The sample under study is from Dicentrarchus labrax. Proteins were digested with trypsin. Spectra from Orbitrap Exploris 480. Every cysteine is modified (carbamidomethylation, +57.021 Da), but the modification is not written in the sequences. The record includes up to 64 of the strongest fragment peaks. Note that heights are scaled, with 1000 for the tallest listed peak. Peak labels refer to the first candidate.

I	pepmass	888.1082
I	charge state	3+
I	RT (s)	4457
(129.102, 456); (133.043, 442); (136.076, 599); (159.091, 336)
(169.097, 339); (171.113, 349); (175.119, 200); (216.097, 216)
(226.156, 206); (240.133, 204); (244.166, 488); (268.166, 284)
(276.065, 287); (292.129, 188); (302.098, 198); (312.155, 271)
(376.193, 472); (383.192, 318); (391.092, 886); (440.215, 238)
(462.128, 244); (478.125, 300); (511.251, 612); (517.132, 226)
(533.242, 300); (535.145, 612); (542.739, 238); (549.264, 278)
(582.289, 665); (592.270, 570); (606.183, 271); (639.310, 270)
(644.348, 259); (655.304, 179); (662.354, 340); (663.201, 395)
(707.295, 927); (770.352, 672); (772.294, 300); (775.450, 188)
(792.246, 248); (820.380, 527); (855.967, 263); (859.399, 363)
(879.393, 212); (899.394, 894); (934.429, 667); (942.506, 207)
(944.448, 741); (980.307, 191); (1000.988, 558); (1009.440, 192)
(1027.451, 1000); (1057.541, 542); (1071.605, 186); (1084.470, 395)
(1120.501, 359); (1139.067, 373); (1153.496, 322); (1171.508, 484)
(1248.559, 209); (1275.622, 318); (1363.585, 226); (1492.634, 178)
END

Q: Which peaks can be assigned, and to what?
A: 175.12 [y1] | 376.19 [y3] | 592.27 [y5] | 707.30 [y6] | 820.38 [y7] | 934.43 [y8] | 1120.50 [y9] | 1248.56 [y10] | 1363.59 [y11] | 1492.63 [y12] | 859.40 [y14^2] | 944.45 [y16^2] | 1000.99 [y17^2] | 1057.54 [y18^2] | 1139.07 [y19^2] | 171.11 [b2] | 549.26 [b5] | 662.35 [b6] | 879.39 [y15-NH3^2] | 240.13 [b3-H2O] | 644.35 [b6-H2O] | 268.17 [internal IGP] | 136.08 [imm. Y] | 159.09 [imm. W]

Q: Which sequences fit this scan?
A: LGSQYLIIGPKEDQWNIDTDSNR
Confidence: confident, 99%
Lower-ranked matches: none found

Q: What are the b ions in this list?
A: b2, b5 and b6.

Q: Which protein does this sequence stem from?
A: Complement component c3b, tandem duplicate 1 (LOC127354096, A0A8C4GSL5), residues 1715 to 1737.

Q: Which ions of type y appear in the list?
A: y1, y3, y5, y6, y7, y8, y9, y10, y11, y12, y14, y16, y17, y18 and y19.

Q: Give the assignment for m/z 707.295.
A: The ion y6 accounts for m/z 707.295: the last 6 residues (DTDSNR), charge 1+.